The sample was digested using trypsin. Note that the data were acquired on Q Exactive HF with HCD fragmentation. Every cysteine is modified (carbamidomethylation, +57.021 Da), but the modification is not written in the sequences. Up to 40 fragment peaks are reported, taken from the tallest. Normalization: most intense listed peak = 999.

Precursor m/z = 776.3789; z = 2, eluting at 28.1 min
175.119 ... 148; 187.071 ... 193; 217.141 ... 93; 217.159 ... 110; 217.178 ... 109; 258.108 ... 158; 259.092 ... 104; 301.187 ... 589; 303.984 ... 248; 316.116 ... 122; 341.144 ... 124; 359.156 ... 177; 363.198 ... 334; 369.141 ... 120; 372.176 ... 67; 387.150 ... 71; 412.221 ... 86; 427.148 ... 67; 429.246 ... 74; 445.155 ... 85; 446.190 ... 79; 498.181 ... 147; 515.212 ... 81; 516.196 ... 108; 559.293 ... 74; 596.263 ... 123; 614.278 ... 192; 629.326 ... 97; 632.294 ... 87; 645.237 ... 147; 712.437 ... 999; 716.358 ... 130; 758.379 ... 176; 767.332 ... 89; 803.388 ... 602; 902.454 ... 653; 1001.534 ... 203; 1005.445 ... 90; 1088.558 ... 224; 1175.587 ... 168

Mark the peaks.
301.187 y3 | 429.246 y4 | 629.326 y6 | 716.358 y7 | 803.388 y8 | 902.454 y9 | 1001.534 y10 | 1088.558 y11 | 1175.587 y12 | 412.221 y4-NH3 | 258.108 b3-H2O | 359.156 b4-H2O | 446.190 b5-H2O | 632.294 b7-H2O

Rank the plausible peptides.
SSTTSSVVSSAEQPGK (confidence 99%)

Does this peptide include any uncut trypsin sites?
None present.

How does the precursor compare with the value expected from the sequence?
Computed m/z 776.3785, giving +0.5 ppm error.

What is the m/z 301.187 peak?
mz=301.187; ion=y3; description=the last 3 residues (PGK), charge 1+

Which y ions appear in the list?
y3, y4, y6, y7, y8, y9, y10, y11 and y12.